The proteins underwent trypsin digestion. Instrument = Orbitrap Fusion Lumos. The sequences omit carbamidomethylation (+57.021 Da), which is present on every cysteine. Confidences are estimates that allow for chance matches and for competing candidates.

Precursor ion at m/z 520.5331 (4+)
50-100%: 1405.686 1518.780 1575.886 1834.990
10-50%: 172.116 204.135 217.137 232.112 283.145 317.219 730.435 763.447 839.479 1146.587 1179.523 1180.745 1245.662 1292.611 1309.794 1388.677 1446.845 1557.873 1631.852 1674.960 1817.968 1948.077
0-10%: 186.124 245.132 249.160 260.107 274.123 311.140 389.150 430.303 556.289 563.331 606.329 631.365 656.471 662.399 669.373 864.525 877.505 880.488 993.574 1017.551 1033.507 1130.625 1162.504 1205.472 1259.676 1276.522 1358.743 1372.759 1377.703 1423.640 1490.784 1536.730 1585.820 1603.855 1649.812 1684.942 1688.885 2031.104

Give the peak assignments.
204.135 is y2, 317.219 is y3, 430.303 is y4, 656.471 is y6, 1180.745 is y11, 1309.794 is y12, 1446.845 is y13, 1575.886 is y14, 1674.960 is y15, 1834.990 is y16, 1948.077 is y17, 245.132 is b2, 1423.640 is b12, 1536.730 is b13, 1649.812 is b14, 186.124 is y2-H2O, 1557.873 is y14-H2O, 1817.968 is y16-NH3, 217.137 is a2, 232.112 is int(CV-CO), 260.107 is int(CV), 274.123 is int(LC), 389.150 is int(CVE)

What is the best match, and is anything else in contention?
MLCVEHEGVRPDILILGK
Reliability: very strong, 99%

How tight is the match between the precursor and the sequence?
The theoretical value, m/z 520.5327, yields a relative error of +0.8 ppm.

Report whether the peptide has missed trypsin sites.
It has none.

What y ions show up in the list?
y2, y3, y4, y6, y11, y12, y13, y14, y15, y16 and y17.

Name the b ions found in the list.
b2, b12, b13 and b14.